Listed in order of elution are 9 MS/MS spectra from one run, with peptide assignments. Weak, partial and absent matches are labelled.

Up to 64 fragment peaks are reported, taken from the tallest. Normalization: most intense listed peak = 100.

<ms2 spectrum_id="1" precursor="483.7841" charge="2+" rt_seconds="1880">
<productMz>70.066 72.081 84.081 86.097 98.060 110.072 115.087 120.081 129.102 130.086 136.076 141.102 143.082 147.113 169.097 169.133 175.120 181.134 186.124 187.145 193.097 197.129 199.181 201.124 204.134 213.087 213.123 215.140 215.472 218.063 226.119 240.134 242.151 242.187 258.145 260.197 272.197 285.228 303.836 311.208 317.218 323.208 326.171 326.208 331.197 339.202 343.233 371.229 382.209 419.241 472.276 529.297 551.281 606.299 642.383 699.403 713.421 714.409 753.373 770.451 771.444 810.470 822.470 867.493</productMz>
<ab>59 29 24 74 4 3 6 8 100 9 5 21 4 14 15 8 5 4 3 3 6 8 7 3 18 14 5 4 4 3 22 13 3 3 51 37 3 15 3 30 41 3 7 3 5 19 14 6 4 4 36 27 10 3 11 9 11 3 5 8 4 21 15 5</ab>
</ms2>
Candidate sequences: {"(+57.02)-VPAGLPDLK": "likely"}
Annotated peaks: immonium P 70.066 | immonium V 72.081 | immonium K-NH3 84.081 | immonium L/I 86.097 | a1 129.102 | y1-NH3 130.086 | internal-PA-CO 141.102 | y1 147.113 | internal-PA 169.097 | internal-PD 213.087 | internal-PAG 226.119 | internal-AGL 242.151 | y2-H2O 242.187 | y2 260.197 | internal-LPD 326.171 | internal-PAGL 339.202 | b4 382.209 | y4 472.276 | internal-PAGLPD 551.281 | y6 642.383 | y7 713.421 | y8 810.470

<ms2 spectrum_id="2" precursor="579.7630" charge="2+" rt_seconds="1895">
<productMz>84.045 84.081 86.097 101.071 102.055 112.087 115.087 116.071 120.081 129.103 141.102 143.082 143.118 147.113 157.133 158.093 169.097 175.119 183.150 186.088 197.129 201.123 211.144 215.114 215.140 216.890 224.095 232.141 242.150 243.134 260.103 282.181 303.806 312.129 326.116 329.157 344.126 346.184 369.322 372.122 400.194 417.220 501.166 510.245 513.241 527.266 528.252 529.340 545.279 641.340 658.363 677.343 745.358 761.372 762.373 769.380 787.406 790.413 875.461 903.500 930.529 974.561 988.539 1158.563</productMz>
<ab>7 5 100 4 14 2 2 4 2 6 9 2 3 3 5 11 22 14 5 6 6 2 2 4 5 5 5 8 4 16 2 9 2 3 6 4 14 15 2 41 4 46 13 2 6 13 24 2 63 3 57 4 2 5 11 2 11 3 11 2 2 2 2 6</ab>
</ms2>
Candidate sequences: {"C(+39.99)DLEIQANGR": "likely"}
Annotated peaks: immonium E-H2O 84.045 | immonium L/I 86.097 | immonium Q 101.071 | immonium E 102.055 | immonium R-NH3 112.087 | y1-NH3 158.093 | y1 175.119 | internal-AN 186.088 | y2-NH3 215.114 | internal-LE-CO 215.140 | y2 232.141 | internal-IQ 242.150 | internal-LE 243.134 | y3-NH3 329.157 | a3 344.126 | y3 346.184 | b3 372.122 | y4-NH3 400.194 | y4 417.220 | b4 501.166 | y5-NH3 528.252 | y5 545.279 | y6-NH3 641.340 | y6 658.363 | y7 787.406

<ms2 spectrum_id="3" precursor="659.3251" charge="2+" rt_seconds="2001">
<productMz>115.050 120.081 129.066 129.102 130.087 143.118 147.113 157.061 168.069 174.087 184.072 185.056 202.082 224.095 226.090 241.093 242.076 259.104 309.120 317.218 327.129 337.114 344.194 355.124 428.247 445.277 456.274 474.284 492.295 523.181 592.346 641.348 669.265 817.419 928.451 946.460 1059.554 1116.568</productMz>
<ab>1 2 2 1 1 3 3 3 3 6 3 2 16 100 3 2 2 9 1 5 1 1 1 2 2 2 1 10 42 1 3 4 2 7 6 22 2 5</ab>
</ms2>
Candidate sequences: {"NSGIEN(-17.03)GAFQGLK": "likely"}
Annotated peaks: immonium F 120.081 | y1-H2O 129.102 | y1-NH3 130.087 | y1 147.113 | a2 174.087 | b2-H2O 184.072 | b2-NH3 185.056 | b2 202.082 | b3-H2O 241.093 | b3-NH3 242.076 | b3 259.104 | y3 317.218 | internal-EN(-17.03)GA 355.124 | y4-NH3 428.247 | y4 445.277 | y5 592.346 | y8 817.419 | y9-H2O 928.451 | y9 946.460 | y10 1059.554 | y11 1116.568

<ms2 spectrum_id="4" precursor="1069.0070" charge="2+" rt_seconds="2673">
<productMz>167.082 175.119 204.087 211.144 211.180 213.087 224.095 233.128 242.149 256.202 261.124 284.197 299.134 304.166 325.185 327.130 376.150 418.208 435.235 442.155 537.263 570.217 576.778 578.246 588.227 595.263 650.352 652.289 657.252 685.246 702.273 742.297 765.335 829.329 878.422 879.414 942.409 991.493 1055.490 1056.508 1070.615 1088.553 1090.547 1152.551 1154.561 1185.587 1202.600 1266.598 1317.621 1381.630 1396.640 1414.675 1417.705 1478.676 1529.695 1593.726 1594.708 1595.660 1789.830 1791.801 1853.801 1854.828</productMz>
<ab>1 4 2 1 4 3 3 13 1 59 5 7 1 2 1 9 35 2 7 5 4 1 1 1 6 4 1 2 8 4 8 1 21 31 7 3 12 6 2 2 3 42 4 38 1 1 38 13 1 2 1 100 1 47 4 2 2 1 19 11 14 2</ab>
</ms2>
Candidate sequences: {"GIIPYDPDNPLISM(+15.99)C(+57.02)PYR": "confident"}
Annotated peaks: y1 175.119 | a3 256.202 | b3 284.197 | internal-NPL 325.185 | internal-PDN 327.130 | internal-PYD 376.150 | y3-NH3 418.208 | y3 435.235 | internal-DPDN 442.155 | internal-PDNPL 537.263 | y9²⁺ 576.778 | y4-NH3 578.246 | internal-PYDPD 588.227 | y4 595.263 | internal-PDNPLI 650.352 | internal-PYDPDN 702.273 | y5 742.297 | y6-CH4SO 765.335 | y6 829.329 | y7-CH4SO 878.422 | y7 942.409 | y8 1055.490 | y9-CH4SO 1088.553 | y9 1152.551 | y10-CH4SO 1202.600 | y10 1266.598 | y11-CH4SO 1317.621 | y11 1381.630 | y12-CH4SO 1414.675 | y12 1478.676 | y13-CH4SO 1529.695 | y13 1593.726 | y15 1853.801

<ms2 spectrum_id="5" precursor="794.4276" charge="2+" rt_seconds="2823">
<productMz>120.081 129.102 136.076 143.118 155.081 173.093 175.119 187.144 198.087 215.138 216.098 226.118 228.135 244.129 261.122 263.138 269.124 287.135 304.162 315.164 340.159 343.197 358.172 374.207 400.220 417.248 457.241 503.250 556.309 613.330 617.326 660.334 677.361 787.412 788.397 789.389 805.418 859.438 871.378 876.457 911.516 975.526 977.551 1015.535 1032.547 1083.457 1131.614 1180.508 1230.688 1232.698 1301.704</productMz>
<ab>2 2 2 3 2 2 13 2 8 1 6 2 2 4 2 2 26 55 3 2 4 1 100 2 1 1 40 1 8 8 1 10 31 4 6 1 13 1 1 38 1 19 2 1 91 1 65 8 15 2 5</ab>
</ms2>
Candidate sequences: {"(+43.01)-ATAAVVGVAQPYLER": "probable"}
Annotated peaks: immonium Y 136.076 | internal-TA-H2O 155.081 | internal-TA 173.093 | y1 175.119 | b2-H2O 198.087 | b2 216.098 | internal-QP 226.118 | internal-GVA 228.135 | internal-TAA 244.129 | internal-PY 261.122 | b3-H2O 269.124 | b3 287.135 | y2 304.162 | b4-H2O 340.159 | internal-TAAV 343.197 | b4 358.172 | internal-PYL 374.207 | y3-NH3 400.220 | y3 417.248 | b5 457.241 | internal-PYLE 503.250 | b6 556.309 | b7 613.330 | y5-NH3 660.334 | y5 677.361 | y6-H2O 787.412 | y6-NH3 788.397 | y6 805.418 | y7-NH3 859.438 | y7 876.457 | y8 975.526 | y9 1032.547 | y10 1131.614 | y11 1230.688

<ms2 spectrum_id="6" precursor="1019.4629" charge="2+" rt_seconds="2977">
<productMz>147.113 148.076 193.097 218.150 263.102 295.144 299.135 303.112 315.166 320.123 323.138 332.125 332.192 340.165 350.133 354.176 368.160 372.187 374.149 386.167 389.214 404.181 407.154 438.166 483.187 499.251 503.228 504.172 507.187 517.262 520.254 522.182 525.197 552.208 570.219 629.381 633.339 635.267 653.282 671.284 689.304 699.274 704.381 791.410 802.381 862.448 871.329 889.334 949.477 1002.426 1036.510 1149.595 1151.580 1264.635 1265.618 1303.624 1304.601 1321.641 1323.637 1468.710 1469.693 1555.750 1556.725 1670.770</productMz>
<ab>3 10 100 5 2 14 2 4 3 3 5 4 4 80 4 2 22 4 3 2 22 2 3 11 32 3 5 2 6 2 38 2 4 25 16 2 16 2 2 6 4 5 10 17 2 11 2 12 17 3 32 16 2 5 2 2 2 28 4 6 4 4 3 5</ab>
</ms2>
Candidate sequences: {"(+57.02)-YFDSFGDLSSASAIMGNAK": "likely"}
Annotated peaks: y1 147.113 | a1 193.097 | y2 218.150 | internal-FD 263.102 | internal-MGN 303.112 | y3-NH3 315.166 | internal-FGD 320.123 | internal-FDS-H2O 332.125 | y3 332.192 | a2 340.165 | internal-FDS 350.133 | b2 368.160 | y4-NH3 372.187 | internal-MGNA 374.149 | y4 389.214 | internal-DSFG 407.154 | b3 483.187 | y5-NH3 503.228 | y5 520.254 | b4-H2O 552.208 | b4 570.219 | y6 633.339 | b5-H2O 699.274 | y7 704.381 | y8 791.410 | y9 862.448 | b7-H2O 871.329 | b7 889.334 | y10 949.477 | b8 1002.426 | y11 1036.510 | y12 1149.595 | y14-H2O 1303.624 | y14 1321.641 | y15 1468.710 | y16 1555.750 | y17 1670.770

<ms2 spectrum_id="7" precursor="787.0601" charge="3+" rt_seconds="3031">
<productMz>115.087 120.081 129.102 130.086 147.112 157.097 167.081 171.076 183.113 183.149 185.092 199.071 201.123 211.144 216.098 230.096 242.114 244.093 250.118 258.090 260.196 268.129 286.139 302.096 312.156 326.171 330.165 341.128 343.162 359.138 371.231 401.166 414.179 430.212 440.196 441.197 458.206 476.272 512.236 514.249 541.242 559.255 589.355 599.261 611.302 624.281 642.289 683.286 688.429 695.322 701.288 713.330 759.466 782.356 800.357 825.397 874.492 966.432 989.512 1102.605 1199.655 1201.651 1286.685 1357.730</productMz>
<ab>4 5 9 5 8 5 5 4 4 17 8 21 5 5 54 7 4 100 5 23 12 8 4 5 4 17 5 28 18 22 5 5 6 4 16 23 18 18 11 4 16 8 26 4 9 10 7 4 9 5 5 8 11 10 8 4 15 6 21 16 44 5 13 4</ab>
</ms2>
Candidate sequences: {"(+57.02)-GEVPC(+57.02)TVTTASPLDDAVLSELK": "likely"}
Annotated peaks: y1-H2O 129.102 | y1-NH3 130.086 | y1 147.112 | internal-SP-CO 157.097 | internal-SP-H2O 167.081 | internal-TV-H2O 183.113 | internal-PL-CO 183.149 | internal-SP 185.092 | internal-TV 201.123 | internal-PL 211.144 | a2 216.098 | internal-PC(+57.02)-CO 230.096 | b2 244.093 | internal-PC(+57.02) 258.090 | y2 260.196 | internal-DAV 286.139 | internal-DDA 302.096 | internal-LSE-H2O 312.156 | internal-EVP 326.171 | internal-LSE 330.165 | internal-PC(+57.02)T-H2O 341.128 | b3 343.162 | internal-PC(+57.02)T 359.138 | y3-H2O 371.231 | internal-DDAV 401.166 | internal-PLDD 441.197 | internal-VPC(+57.02)T 458.206 | y4 476.272 | internal-PLDDA 512.236 | internal-PC(+57.02)TVT 559.255 | y5 589.355 | internal-PLDDAV 611.302 | b6-H2O 683.286 | y6 688.429 | b6 701.288 | y7 759.466 | b7-H2O 782.356 | b7 800.357 | y8 874.492 | y9 989.512 | y10 1102.605 | y11 1199.655 | y12 1286.685 | y13 1357.730

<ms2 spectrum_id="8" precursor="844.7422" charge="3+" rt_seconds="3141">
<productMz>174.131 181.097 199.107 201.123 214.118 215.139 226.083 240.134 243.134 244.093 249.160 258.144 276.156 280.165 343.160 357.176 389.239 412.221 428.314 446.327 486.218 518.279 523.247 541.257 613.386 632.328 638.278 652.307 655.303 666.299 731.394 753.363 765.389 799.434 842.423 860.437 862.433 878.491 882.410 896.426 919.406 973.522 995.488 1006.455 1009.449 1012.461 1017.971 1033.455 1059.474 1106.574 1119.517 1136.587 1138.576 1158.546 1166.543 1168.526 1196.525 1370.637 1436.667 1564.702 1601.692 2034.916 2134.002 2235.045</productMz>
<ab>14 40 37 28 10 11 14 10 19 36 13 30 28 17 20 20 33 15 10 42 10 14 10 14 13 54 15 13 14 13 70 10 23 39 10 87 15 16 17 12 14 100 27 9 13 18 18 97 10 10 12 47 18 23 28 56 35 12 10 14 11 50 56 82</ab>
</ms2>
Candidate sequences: {"SIPTVNENLENYYLEVNELEK and a sodium ion in place of a proton (+21.982 Da), position not fixed by the fragments": "probable"}
Annotated peaks: b2 201.123 | y2-H2O 258.144 | y2 276.156 | b3-H2O 280.165 | internal-VNE 343.160 | internal-ENL 357.176 | y3 389.239 | internal-PTVN 412.221 | internal-ENLE 486.218 | y4 518.279 | y5 632.328 | y10-H2O²⁺ 652.307 | internal-PTVNEN 655.303 | y6 731.394 | y7 882.410 | y14²⁺ 896.426 | y8 995.488 | y16-NH3²⁺ 1009.449 | y16²⁺ 1017.971 | y9 1158.546 | y19²⁺ 1166.543 | y12 1564.702 | y16 2034.916 | y17 2134.002 | y18 2235.045

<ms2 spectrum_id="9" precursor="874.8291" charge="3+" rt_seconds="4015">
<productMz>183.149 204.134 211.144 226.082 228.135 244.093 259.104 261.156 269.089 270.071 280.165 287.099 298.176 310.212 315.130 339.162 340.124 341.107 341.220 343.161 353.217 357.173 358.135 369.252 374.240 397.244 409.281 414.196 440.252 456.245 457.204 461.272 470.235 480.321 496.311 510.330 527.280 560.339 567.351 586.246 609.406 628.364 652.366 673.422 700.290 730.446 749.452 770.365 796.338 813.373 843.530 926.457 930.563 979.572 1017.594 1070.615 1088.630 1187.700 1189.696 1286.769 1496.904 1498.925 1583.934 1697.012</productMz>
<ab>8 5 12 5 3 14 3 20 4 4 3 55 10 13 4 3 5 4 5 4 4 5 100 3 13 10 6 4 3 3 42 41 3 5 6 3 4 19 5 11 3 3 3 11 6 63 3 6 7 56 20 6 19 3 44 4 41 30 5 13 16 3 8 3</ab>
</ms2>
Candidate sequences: {"(+43.01)-DQAVENILLSPLVVASSLGLVSLGGK": "probable"}
Annotated peaks: internal-PL-CO 183.149 | y2 204.134 | internal-PL 211.144 | internal-EN-H2O 226.082 | internal-NI 228.135 | internal-EN 244.093 | a2 259.104 | y3 261.156 | b2-H2O 269.089 | b2-NH3 270.071 | internal-LSP-H2O 280.165 | b2 287.099 | internal-LSP 298.176 | internal-PLV 310.212 | b3-H2O 340.124 | b3-NH3 341.107 | internal-NIL 341.220 | internal-VEN 343.161 | b3 358.135 | y4 374.240 | internal-SPLV 397.244 | internal-PLVV 409.281 | internal-AVEN 414.196 | internal-VENI 456.245 | b4 457.204 | y5 461.272 | internal-PLVVA 480.321 | y6 560.339 | internal-PLVVAS 567.351 | b5 586.246 | y7 673.422 | b6 700.290 | y8 730.446 | b7 813.373 | y9 843.530 | b8 926.457 | y10 930.563 | y11 1017.594 | y12-H2O 1070.615 | y12 1088.630 | y13 1187.700 | y14 1286.769 | y16 1496.904 | y17 1583.934 | y18 1697.012

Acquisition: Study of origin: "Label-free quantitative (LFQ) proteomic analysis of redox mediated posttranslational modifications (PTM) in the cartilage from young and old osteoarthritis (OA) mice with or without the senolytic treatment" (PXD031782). Organism(s): Mus musculus. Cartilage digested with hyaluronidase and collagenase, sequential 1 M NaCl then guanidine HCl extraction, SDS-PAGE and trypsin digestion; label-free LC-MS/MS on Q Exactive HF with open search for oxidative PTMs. Proteins were digested with trypsin. Acquisition instrument: Q Exactive HF.